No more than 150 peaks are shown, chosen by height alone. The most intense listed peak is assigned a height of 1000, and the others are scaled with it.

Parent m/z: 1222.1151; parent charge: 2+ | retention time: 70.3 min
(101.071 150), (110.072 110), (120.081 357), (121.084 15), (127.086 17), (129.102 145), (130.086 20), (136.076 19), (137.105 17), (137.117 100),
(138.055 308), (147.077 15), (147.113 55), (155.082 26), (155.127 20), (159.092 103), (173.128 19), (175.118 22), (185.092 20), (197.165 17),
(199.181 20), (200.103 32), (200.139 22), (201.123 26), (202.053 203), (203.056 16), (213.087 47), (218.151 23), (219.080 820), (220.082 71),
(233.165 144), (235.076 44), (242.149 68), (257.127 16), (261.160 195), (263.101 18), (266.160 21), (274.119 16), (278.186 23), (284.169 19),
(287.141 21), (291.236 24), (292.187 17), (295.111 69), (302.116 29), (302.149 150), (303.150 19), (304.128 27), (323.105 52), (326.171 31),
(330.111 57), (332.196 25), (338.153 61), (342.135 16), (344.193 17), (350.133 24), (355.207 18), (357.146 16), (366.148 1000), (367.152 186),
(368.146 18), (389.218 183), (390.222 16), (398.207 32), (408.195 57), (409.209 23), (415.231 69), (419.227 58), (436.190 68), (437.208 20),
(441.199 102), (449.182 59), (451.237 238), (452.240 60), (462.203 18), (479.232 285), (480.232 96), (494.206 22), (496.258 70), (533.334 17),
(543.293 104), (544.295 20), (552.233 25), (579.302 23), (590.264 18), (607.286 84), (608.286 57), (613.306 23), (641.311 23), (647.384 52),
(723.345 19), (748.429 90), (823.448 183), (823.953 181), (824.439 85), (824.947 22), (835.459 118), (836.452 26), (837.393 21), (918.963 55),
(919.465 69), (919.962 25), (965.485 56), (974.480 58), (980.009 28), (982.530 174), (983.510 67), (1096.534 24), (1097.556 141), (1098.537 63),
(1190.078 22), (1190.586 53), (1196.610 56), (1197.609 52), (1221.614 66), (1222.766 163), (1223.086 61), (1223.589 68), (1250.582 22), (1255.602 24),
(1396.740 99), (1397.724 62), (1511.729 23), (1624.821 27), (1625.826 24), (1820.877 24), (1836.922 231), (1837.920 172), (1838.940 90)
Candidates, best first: {"AM(+15.99)FLQPDLDSLVDFSTNNQK(+8.01)K(+8.01)": "99%"}
Calculated mass: 2442.2072 Da
Error: +3.5 ppm
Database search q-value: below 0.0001
From protein: Myb-binding protein 1A (MYBBP1A, Q9BQG0)
Residues: 412-432
Organism: Homo sapiens
Precursor neutral mass: 2442.216 Da
Residues whose order the peaks leave open: A1-M2, P6-D9, S10-L11, N18-Q19
Marked peaks: 155.127 y1, 291.236 y2, 533.334 y4, 647.384 y5, 748.429 y6, 835.459 y7, 982.530 y8, 1097.556 y9, 1196.610 y10, 1396.740 y12, 1836.922 y16, 918.963 y16 2+, 219.080 b2, 366.148 b3, 479.232 b4, 607.286 b5, 137.117 y1-H2O, 974.480 y17-NH3 2+, 155.082 b2-CH4SO, 302.149 b3-CH4SO, 415.231 b4-CH4SO, 543.293 b5-CH4SO, 590.264 b5-NH3, 338.153 a3, 451.237 a4, 173.128 internal SL-CO, 185.092 internal PD-CO, 201.123 internal SL, 213.087 internal PD, 233.165 internal FL-CO, 242.149 internal LQ, 261.160 internal FL, 263.101 internal DF, 295.111 internal M(+15.99)F, 326.171 internal PDL, 350.133 internal DFS, 389.218 internal FLQ, 408.195 internal M(+15.99)FL, 441.199 internal PDLD, 641.311 internal PDLDSL, 101.071 imm(Q), 120.081 imm(F), 121.084 imm(F) iso1, 220.082 b2 iso1, 303.150 b3-CH4SO iso1, 367.152 b3 iso1, 390.222 internal FLQ iso1, 452.240 a4 iso1, 480.232 b4 iso1, 544.295 b5-CH4SO iso1, 608.286 b5 iso1, 919.465 y16 2+ iso1, 919.962 y16 2+ iso2, 1197.609 y10 iso1, 1837.920 y16 iso1

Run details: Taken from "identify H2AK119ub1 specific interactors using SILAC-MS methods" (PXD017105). Sample organism: Homo sapiens. Recorded for this sample: strain: HEK293T; material: nuclear extract pull-down; extract: mononucleosome pull-down, in-gel digest; bait: H2AK119ub1 mononucleosome and unmodified H2A mononucleosome mixed. The protease used was trypsin. Fragmentation was carried out by HCD, with Q Exactive as the instrument.